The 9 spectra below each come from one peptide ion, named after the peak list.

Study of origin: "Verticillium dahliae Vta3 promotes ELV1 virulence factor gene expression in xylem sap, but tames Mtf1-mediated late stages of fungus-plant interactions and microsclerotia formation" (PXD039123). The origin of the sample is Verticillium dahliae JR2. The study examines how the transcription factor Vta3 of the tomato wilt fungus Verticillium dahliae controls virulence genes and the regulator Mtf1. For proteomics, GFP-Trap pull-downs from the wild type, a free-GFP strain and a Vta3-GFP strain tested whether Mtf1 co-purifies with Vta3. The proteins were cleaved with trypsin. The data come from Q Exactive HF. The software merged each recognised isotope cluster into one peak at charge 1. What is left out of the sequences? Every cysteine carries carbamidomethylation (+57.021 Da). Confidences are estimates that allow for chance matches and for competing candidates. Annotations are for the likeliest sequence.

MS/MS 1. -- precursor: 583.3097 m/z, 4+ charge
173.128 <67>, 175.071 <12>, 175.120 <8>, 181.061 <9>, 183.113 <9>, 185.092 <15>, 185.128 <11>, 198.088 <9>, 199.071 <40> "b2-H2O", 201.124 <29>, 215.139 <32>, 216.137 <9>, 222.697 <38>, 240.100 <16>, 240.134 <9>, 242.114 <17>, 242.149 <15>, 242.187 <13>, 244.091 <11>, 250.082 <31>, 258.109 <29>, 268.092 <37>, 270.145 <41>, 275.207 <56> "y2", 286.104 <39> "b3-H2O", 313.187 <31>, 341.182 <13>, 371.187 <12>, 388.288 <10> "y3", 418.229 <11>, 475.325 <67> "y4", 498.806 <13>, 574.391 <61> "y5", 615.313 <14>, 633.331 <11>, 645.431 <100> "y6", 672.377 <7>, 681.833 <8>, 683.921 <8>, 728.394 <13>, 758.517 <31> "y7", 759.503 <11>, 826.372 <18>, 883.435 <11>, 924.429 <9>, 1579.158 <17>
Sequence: [Acetyl]-SSSLQTSHTKTDQELAVSIKK (strong)

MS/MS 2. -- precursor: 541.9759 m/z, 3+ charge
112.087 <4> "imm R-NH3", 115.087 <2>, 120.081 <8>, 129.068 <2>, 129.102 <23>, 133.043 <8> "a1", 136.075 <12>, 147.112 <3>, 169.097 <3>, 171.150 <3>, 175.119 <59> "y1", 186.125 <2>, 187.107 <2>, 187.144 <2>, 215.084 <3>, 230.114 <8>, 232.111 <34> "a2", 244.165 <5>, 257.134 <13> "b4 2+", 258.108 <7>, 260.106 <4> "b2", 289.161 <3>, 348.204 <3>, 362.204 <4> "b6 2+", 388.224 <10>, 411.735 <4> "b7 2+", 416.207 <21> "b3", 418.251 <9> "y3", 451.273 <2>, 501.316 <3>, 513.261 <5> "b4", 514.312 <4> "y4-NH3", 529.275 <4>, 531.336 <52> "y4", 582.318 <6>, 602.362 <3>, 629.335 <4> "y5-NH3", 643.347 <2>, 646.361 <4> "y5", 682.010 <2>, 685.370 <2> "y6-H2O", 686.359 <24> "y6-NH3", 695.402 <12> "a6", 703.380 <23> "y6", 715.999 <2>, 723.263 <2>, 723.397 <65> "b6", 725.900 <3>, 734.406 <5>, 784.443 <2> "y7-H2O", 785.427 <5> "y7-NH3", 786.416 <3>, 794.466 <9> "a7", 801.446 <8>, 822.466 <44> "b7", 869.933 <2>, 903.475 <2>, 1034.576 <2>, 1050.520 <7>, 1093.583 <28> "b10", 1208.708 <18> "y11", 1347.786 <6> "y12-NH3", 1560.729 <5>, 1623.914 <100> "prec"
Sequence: CVRPPIVVGDISRR (very strong)

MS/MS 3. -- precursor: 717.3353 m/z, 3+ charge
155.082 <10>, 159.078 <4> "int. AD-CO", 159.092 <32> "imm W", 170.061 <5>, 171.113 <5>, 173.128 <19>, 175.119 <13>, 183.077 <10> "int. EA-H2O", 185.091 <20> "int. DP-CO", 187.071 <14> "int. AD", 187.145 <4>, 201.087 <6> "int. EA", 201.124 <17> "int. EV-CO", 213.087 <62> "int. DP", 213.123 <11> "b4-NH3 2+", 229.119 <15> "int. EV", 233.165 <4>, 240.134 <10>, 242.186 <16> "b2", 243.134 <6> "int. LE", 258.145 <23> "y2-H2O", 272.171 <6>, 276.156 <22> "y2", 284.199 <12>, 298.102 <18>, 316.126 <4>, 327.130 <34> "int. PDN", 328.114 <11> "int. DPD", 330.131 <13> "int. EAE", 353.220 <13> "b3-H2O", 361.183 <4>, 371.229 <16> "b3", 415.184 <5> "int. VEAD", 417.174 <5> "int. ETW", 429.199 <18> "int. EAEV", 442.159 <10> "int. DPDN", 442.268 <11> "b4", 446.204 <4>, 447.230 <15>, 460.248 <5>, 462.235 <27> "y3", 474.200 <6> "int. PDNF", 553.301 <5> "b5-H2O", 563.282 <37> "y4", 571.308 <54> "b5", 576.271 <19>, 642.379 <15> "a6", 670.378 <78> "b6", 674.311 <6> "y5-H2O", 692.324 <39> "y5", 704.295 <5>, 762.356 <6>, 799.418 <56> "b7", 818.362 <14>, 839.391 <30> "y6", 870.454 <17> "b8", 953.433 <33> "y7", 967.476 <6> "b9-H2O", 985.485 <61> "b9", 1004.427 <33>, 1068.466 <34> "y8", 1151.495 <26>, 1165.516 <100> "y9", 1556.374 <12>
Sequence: KLEAEVEADPDNFETWEK (very strong)

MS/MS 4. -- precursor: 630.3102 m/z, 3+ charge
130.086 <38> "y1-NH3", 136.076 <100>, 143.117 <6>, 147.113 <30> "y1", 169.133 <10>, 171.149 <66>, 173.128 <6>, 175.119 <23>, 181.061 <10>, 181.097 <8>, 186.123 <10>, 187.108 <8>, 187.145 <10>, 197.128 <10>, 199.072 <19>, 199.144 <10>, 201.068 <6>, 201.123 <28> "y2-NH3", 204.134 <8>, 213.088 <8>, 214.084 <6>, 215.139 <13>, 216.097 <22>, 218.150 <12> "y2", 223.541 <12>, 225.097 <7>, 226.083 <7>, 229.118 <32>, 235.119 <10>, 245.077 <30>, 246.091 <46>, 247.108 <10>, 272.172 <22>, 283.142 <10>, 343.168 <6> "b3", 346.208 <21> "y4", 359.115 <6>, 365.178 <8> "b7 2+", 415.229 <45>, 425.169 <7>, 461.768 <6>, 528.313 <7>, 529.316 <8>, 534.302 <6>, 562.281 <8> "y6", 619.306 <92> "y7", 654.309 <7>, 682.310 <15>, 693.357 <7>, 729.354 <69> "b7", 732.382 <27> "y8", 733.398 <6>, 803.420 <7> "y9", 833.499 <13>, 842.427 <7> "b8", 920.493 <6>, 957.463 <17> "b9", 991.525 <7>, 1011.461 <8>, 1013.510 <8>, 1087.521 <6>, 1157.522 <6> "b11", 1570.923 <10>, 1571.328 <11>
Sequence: RADGTEVIDEAIGTDGAAK (very strong)

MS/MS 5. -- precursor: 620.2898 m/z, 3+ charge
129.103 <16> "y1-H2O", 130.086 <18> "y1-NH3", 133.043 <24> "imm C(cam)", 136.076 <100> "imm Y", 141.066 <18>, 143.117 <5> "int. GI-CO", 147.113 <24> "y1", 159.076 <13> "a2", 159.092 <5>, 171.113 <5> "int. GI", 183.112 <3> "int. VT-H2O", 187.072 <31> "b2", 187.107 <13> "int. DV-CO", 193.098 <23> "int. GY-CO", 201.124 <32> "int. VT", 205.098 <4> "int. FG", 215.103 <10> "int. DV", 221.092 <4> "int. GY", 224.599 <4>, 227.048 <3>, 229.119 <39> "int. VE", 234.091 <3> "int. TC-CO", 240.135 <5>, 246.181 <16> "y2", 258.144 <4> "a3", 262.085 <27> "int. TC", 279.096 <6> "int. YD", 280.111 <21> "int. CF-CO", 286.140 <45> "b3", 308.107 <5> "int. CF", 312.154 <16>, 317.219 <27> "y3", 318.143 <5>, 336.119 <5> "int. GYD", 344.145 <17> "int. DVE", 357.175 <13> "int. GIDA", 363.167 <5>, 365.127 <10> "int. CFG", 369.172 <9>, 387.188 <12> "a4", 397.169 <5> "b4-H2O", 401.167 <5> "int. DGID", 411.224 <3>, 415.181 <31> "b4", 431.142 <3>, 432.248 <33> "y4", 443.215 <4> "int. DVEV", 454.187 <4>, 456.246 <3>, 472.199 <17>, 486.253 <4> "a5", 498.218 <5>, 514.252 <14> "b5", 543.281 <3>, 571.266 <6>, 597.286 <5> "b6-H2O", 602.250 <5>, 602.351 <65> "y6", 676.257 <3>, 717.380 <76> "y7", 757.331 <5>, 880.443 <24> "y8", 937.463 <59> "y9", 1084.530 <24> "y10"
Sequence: ADVEVTCFGYDGIDAVK (very strong)

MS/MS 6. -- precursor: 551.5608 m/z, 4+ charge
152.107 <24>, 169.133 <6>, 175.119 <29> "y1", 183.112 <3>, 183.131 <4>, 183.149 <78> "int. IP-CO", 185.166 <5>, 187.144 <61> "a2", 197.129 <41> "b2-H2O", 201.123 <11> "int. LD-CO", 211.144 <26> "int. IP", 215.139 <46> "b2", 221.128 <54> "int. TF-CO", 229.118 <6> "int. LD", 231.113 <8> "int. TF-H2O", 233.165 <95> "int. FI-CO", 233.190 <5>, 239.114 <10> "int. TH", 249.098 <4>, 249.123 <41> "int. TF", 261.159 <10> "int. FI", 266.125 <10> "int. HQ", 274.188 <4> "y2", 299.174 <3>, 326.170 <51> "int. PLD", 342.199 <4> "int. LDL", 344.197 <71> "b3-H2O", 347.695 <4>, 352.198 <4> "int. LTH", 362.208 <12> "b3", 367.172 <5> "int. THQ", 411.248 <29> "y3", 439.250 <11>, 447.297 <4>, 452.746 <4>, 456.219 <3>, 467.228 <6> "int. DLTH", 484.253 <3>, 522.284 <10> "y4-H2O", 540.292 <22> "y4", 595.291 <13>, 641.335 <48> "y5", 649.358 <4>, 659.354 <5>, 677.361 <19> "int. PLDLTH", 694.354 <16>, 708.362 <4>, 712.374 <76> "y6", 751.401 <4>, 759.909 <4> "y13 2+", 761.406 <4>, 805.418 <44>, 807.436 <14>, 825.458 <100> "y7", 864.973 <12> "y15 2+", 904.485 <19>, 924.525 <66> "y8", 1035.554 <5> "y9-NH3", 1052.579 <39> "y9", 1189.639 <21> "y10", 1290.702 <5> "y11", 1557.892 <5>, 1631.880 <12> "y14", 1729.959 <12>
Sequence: LTFIPLDLTHQVLATEHVR (very strong)

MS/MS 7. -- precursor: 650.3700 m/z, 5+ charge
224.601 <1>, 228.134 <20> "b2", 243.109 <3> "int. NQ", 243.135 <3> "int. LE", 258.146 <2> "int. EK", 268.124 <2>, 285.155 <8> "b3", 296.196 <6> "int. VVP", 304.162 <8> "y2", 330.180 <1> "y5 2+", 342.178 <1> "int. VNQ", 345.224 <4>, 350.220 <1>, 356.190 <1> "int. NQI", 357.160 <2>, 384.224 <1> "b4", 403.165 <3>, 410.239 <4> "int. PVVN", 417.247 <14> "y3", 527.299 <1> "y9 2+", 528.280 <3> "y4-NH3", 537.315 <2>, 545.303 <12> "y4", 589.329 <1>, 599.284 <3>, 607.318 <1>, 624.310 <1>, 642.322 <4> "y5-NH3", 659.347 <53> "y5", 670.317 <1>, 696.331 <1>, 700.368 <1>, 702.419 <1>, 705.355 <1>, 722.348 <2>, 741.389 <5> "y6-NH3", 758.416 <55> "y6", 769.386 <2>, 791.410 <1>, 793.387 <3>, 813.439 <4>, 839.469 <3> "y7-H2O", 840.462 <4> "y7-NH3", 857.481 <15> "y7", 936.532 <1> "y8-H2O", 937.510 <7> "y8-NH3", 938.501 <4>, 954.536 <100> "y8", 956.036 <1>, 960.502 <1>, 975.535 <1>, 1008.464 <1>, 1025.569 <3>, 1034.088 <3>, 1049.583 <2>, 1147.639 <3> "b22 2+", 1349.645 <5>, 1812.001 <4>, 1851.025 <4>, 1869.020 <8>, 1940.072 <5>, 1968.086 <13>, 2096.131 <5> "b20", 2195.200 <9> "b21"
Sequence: NIGVSNFTVKHLEKVISATGVVPVVNQIER (strong)

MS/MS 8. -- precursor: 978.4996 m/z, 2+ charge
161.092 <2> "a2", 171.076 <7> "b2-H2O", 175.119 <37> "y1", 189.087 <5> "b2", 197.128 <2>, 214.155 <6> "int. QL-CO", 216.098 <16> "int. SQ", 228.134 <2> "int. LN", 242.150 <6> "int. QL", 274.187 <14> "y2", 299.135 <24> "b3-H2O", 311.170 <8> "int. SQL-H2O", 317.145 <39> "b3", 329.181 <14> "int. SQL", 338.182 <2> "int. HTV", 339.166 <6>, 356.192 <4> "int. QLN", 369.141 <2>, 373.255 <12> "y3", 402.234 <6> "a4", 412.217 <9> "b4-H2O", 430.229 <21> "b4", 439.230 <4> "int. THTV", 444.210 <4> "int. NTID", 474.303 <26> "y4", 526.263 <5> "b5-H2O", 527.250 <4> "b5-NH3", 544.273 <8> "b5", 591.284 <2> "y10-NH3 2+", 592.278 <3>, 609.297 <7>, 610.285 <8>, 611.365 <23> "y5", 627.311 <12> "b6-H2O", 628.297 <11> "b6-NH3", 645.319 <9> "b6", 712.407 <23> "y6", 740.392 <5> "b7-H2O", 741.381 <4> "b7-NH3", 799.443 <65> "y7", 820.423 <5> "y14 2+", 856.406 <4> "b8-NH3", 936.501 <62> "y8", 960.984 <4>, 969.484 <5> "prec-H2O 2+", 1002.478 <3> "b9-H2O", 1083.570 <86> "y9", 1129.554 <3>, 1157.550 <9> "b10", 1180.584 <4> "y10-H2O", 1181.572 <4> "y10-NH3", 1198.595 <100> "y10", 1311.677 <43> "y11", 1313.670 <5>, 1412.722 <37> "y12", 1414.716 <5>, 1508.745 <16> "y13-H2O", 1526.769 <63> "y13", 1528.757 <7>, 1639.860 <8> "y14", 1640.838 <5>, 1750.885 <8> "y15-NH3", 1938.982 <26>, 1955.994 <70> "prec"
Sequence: TSQLNTIDFHSTHTVVR (very strong)

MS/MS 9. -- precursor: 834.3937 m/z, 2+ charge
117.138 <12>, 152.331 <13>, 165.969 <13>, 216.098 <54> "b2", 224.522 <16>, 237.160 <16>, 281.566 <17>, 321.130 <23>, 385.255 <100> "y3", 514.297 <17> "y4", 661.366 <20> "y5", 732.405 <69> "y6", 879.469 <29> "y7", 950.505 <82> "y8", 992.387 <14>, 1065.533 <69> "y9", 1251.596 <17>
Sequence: TNSNWDAFAFEPIR (very strong)